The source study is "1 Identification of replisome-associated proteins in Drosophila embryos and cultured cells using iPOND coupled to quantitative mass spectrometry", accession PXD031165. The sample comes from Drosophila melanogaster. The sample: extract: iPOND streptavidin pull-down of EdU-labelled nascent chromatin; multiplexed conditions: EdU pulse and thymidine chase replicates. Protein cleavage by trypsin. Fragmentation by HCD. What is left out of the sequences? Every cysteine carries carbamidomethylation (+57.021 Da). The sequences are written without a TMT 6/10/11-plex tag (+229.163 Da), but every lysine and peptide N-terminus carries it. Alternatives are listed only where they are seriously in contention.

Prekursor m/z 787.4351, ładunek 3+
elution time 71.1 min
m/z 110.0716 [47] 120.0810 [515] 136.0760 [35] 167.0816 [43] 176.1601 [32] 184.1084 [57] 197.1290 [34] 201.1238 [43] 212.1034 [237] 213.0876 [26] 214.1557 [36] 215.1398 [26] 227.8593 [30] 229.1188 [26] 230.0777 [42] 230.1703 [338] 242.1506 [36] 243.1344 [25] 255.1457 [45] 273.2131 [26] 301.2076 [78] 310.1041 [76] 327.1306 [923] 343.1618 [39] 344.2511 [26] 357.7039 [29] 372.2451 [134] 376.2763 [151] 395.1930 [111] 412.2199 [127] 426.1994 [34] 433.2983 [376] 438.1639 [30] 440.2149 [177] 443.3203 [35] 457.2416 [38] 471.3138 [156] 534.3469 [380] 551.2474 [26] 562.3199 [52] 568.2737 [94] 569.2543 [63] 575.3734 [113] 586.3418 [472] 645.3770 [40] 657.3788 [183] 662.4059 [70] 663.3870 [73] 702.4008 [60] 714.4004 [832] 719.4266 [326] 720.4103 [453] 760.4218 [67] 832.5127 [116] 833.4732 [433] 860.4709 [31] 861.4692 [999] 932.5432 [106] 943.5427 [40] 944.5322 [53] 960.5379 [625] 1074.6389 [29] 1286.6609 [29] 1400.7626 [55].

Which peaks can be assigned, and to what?
y1 +K	376.2763
y2 +G	433.2983
y3 +T	534.3469
y4 +Q	662.4059
y5 +G	719.4266
y6 +I	832.5127
y8 +LQ[+0.9840]	1074.6389
y11 +PND	1400.7626
b1 +A	301.2076
b2 +A	372.2451
b3 +V	471.3138
b4 +D	586.3418
b5 +A	657.3788
b6 +G	714.4004
b7 +F	861.4692
b8 +V	960.5379
b11 +PND	1286.6609
y4-NH3	645.3770
y5-NH3	702.4008
y7-H2O	943.5427
y7-NH3	944.5322
a1	273.2131
a2	344.2511
a3	443.3203
a7	833.4732
a8	932.5432
internal-PN-CO	184.1084
internal-VP	197.1290
internal-DL-CO	201.1238
internal-PN	212.1034
internal-LQ[+0.9840]-CO	215.1398
internal-DL	229.1188
internal-ND	230.0777
internal-LQ[+0.9840]	243.1344
internal-PND	327.1306
internal-NDL	343.1618
internal-VPND	426.1994
internal-PNDL	440.2149
internal-PNDLQ[+0.9840]	569.2543
F immonium	120.0810
intact tag	230.1703

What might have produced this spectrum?
AAVDAGFVPNDLQ[+0.9840]IGQTGK (85%); else AAVDAGFVPNDLQIGQ[+0.9840]TGK (10%)
These differ only in where the modification sits.